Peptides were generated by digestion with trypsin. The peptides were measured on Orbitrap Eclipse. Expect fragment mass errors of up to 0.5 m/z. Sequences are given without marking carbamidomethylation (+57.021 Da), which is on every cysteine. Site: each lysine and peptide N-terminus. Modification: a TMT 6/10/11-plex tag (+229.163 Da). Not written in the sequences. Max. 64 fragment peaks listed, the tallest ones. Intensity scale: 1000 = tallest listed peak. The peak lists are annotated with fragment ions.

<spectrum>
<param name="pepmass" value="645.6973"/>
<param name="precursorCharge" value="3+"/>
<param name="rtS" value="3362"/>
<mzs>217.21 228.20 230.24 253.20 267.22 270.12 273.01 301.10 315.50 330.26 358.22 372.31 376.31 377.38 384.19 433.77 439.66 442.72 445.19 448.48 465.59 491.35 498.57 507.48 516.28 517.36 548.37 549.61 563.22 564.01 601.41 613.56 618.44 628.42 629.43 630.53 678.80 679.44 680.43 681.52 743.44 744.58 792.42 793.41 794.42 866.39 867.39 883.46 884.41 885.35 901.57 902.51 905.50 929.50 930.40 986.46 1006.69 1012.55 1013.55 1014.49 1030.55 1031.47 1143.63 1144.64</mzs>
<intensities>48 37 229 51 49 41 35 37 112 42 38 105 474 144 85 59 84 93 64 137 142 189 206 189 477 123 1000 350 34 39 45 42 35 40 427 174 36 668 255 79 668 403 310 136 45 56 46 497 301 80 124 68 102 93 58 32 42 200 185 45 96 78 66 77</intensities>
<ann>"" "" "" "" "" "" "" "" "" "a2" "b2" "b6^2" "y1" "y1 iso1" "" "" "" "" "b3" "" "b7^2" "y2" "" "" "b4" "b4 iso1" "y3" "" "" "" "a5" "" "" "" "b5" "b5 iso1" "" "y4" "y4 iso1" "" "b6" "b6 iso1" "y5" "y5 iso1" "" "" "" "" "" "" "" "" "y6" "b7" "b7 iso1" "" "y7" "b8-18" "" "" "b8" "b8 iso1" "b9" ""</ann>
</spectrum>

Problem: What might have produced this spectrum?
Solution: GASAINWTLIMGDK
Reliability: 0.99
Next best: none found

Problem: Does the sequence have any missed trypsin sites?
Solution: No missed cleavages.

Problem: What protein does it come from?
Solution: Mitochondrial 10-formyltetrahydrofolate dehydrogenase (Aldh1l2, Q8K009), residues 137 to 150.

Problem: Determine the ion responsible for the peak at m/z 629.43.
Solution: m/z 629.43: b5, the first 5 residues (GASAI), charge 1+.